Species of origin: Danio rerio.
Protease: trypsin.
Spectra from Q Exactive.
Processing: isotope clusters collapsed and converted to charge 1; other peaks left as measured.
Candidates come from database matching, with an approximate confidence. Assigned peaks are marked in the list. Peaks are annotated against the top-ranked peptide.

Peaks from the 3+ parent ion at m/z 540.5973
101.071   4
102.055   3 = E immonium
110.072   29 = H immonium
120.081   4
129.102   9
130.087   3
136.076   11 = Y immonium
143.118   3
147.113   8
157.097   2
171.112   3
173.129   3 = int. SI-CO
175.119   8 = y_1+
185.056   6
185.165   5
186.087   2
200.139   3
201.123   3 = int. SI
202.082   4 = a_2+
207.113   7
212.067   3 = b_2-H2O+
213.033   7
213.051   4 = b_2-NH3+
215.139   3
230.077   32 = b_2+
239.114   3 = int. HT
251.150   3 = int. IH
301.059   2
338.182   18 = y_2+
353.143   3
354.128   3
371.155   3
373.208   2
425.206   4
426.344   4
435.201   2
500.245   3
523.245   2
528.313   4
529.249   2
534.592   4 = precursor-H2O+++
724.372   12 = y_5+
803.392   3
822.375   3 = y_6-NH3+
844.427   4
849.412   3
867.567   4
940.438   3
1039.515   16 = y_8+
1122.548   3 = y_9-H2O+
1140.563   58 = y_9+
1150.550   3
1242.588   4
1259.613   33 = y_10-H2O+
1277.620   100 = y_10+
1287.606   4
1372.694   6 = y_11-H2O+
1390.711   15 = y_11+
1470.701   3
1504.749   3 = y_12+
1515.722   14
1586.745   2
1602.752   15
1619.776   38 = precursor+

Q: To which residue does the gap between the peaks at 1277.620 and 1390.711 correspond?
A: A gap of 113.091 fits leucine or isoleucine (L/I), residue mass 113.084.

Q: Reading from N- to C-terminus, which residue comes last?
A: R, that is, arginine.

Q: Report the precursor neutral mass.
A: 1618.770 Da, obtained as 3 × (m/z − 1.00728).

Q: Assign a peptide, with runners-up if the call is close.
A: DNIHTSIDRTEYR (99%)

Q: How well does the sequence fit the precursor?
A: By calculation the m/z is 540.5973, which means an error of +0.1 ppm.